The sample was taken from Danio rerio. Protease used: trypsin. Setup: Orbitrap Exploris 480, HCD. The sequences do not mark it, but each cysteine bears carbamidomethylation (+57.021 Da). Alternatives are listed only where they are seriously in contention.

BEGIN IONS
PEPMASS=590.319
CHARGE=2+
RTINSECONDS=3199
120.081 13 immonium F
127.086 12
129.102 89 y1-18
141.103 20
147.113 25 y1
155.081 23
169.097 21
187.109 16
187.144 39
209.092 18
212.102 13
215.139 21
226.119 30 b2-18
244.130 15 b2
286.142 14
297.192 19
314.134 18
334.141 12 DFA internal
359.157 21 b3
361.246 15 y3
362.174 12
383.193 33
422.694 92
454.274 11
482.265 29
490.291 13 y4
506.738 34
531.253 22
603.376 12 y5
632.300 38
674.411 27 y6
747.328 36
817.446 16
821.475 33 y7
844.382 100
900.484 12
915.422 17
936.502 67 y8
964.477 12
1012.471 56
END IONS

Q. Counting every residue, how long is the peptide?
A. Residues: 10.

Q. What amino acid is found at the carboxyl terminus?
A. K (lysine).

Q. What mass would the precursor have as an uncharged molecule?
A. 1178.623 Da, found by subtracting 1.00728 from the m/z and multiplying the difference by 2.

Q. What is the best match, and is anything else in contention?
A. DKDFAIETIK
Confidence in the match: confident